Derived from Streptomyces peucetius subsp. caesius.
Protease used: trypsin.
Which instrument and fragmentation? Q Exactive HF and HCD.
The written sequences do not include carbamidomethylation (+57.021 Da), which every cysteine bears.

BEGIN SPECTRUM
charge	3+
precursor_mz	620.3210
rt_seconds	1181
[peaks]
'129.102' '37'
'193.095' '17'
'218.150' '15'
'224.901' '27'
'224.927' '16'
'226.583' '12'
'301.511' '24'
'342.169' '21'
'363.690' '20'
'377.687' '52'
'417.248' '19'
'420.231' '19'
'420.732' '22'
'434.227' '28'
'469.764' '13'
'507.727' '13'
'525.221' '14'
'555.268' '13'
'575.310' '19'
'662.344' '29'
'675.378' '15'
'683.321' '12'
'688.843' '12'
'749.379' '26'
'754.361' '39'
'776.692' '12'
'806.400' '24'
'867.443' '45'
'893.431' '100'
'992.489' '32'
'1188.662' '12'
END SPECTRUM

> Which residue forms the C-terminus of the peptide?
It is lysine (K).

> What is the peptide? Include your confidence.
KTMGHAGAIVSGSSGTAQAK
Probability correct: 99%

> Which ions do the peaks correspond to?
129.102 y1-H2O, 218.150 y2, 342.169 b7++, 377.687 b8++, 417.248 y4, 434.227 b9++, 555.268 b5, 575.310 y6, 662.344 y7, 683.321 b7, 749.379 y8, 754.361 b8, 806.400 y9, 867.443 b9, 893.431 y10, 992.489 y11

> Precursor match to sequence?
The error is +2.4 ppm relative to the theoretical m/z of 620.3195.